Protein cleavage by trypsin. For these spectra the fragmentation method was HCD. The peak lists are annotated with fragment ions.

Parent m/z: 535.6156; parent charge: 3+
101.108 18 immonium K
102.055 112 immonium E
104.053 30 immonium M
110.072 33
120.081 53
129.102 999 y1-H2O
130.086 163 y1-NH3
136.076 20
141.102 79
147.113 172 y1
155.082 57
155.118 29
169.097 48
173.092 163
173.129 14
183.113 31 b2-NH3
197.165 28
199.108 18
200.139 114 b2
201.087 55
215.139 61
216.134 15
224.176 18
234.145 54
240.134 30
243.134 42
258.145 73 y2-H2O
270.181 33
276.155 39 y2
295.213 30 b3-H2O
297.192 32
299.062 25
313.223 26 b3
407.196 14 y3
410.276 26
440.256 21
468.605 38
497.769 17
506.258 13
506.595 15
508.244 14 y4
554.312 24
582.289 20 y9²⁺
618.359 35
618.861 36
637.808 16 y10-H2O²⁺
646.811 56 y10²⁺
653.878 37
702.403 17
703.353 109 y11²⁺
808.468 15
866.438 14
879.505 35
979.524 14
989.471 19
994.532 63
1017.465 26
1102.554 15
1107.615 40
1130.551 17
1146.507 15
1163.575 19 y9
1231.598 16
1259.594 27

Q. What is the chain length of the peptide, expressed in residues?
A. Residues: 13.

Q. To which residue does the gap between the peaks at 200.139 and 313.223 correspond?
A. The gap amounts to 113.084; the matching residue is leucine or isoleucine (L/I) at residue mass 113.084.

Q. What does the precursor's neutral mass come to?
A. 1603.825 Da = 3 × (m/z − 1.00728).

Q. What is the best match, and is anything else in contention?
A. AKLEEQLRETMEK (confidence 99%)
Probable co-eluting peptide: AEPAKIDAFRASLSK [z=3] - b2 201.087, y2 234.145, y7 808.468, y8 879.505, y9 994.532, y10 1107.615